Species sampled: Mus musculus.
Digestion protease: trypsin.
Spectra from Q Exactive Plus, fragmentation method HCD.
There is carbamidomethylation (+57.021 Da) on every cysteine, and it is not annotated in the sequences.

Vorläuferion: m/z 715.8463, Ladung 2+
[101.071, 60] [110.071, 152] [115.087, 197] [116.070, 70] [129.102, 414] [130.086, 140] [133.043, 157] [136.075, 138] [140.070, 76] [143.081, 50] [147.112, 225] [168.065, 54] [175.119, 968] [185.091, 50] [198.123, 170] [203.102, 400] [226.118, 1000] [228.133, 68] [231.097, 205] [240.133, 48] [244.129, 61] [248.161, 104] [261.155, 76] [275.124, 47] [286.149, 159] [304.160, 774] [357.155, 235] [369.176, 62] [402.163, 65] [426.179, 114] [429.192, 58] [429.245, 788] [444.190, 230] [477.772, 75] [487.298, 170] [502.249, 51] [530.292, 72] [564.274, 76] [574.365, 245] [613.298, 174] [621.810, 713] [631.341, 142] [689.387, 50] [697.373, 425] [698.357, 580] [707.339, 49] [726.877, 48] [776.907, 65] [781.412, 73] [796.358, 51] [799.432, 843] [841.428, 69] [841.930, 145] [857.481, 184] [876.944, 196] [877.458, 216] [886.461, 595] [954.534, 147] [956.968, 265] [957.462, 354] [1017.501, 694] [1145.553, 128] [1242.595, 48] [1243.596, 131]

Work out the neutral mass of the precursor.
1429.678 Da, obtained as 2 × (m/z − 1.00728).

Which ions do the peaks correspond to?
{"101.07": "imm Q", "129.10": "y(1)-H2O", "130.09": "y(1)-NH3", "147.11": "y(1)", "244.13": "y(2)-NH3", "261.16": "y(2)", "429.25": "y(4)", "444.19": "internal PQMS", "530.29": "y(5)", "564.27": "y(11)-H2O²⁺", "613.30": "y(12)-NH3²⁺", "621.81": "y(12)²⁺", "631.34": "y(6)", "707.34": "prec-NH3²⁺", "781.41": "y(8)-H2O", "799.43": "y(8)", "886.46": "y(9)", "1017.50": "y(10)", "1145.55": "y(11)"}

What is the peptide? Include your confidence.
STPQMSPATTPANK [fairly high]

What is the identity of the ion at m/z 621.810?
m/z: 621.810 | Ion: y(12)²⁺ | Description: the last 12 residues (PQMSPATTPANK), charge 2+

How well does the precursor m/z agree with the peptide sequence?
By calculation the m/z is 715.8508, which means an error of -6.3 ppm.

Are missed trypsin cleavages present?
None were missed.